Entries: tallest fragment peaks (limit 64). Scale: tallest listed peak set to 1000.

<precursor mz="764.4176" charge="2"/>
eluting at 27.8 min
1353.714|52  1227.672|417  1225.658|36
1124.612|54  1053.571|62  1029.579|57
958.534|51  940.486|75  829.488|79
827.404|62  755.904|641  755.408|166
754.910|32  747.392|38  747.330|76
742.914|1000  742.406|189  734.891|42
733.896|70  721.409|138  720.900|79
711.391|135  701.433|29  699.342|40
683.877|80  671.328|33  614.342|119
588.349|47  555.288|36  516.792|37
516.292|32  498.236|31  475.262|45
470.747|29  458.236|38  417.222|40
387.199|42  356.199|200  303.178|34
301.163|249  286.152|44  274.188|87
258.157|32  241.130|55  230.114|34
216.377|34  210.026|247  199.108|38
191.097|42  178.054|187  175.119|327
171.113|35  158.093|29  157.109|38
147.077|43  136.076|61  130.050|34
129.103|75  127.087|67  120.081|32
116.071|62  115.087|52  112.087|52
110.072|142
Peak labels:
ion	m/z
y1 +R	175.12
y2 +Q	303.18
y4 +AT	475.26
y5 +I	588.35
y6 +I	701.43
y7 +Q	829.49
y8 +E	958.53
y9 +A	1029.58
y11 +PT	1227.67
y11²⁺	614.34
b2 +[Carbamyl]-TR	301.16
b6	699.34
b7 +Q	827.40
b8 +I	940.49
b8²⁺	470.75
b9 +I	1053.57
b10 +A	1124.61
b11 +T	1225.66
b12 +Q	1353.71
y1-H2O	157.11
y1-NH3	158.09
y2-NH3	286.15
y3-NH3	387.20
y4-NH3	458.24
y12-NH3²⁺	683.88
prec-H2O²⁺	755.41
prec-NH3²⁺	755.90
int(PT-CO)	171.11
int(PT)	199.11
int(TQ)	230.11
R-NH3 immonium	112.09
Likeliest peptide: [Carbamyl]-TRPTAEQIIATQR
Confidence in the match: likely
Could also be: none close
Neutral mass: 1526.821 Da

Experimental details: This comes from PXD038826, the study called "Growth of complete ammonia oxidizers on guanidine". Source organism: Candidatus Nitrospira inopinata. enzyme=trypsin. Mass spectrometer: Q Exactive HF. Fragmentation method: HCD.